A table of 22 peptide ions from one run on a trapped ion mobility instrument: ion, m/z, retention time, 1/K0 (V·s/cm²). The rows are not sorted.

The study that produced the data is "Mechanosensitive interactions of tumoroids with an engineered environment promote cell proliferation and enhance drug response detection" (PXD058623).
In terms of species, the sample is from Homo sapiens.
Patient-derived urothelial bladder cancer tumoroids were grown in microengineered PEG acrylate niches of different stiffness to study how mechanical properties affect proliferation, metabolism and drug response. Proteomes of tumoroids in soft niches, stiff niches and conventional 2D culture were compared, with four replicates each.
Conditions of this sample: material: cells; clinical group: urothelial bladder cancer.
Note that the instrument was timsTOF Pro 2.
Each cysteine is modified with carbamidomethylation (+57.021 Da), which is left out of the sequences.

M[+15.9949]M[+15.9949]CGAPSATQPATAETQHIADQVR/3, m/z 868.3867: 33.9 min, 1/K0 1.068
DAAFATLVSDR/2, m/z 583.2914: 29.7 min, 1/K0 0.869
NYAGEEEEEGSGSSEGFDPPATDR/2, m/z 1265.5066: 18.6 min, 1/K0 1.196
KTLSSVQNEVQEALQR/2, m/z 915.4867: 27.9 min, 1/K0 1.114
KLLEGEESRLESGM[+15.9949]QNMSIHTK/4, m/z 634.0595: 17.5 min, 1/K0 0.877
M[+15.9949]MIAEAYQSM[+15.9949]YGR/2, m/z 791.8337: 20.6 min, 1/K0 0.997
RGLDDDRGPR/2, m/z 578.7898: 6.1 min, 1/K0 0.838
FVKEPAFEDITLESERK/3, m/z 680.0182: 26.2 min, 1/K0 0.940
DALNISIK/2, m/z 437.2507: 23.1 min, 1/K0 0.765
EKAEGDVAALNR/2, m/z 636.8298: 10.2 min, 1/K0 0.891
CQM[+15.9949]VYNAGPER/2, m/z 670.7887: 10.1 min, 1/K0 0.886
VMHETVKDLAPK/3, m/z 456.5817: 12.1 min, 1/K0 0.805
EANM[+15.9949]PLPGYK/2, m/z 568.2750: 14.0 min, 1/K0 0.830
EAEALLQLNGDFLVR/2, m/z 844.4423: 39.5 min, 1/K0 1.059
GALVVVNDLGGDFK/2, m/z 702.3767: 34.0 min, 1/K0 0.960
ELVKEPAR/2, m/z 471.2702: 8.0 min, 1/K0 0.808
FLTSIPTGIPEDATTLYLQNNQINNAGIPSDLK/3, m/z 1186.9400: 41.4 min, 1/K0 1.191
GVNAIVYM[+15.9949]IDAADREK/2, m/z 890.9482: 28.8 min, 1/K0 1.107
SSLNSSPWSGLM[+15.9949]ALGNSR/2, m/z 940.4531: 34.3 min, 1/K0 1.099
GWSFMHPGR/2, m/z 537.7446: 24.3 min, 1/K0 0.834
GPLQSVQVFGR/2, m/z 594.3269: 29.5 min, 1/K0 0.894
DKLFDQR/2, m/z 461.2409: 11.7 min, 1/K0 0.779